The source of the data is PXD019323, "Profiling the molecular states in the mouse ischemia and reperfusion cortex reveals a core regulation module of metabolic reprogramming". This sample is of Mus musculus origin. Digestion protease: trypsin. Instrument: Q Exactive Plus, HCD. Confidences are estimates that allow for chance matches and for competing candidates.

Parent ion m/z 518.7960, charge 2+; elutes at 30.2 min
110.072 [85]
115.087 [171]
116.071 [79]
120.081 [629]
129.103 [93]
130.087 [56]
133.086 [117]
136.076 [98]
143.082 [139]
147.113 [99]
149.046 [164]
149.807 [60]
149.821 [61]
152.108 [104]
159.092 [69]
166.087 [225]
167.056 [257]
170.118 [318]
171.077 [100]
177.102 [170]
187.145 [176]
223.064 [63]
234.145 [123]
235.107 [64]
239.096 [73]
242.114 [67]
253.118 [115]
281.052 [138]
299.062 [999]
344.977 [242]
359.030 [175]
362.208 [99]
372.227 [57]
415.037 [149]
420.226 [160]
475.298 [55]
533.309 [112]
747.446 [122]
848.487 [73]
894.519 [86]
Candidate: AAFK[hydroxyisobutyryl]LWSK
Est. probability: 0.90
Modifications: hydroxyisobutyrylation on K4; Chemical formula: C51H77N11O12; Calculated monoisotopic mass: 1035.5753 Da; Bond coverage: 6 of 7; From protein: 4-trimethylaminobutyraldehyde dehydrogenase (Aldh9a1, Q9JLJ2); Residues: 60-67; Species: Mus musculus
Ion assignments: a2 at 115.09 | imm. F at 120.08 | y1-H2O at 129.10 | y1-NH3 at 130.09 | b2 at 143.08 | y1 at 147.11 | imm. W at 159.09 | y2 at 234.15 | y3 at 420.23 | y4 at 533.31 | y5 at 747.45 | y6 at 894.52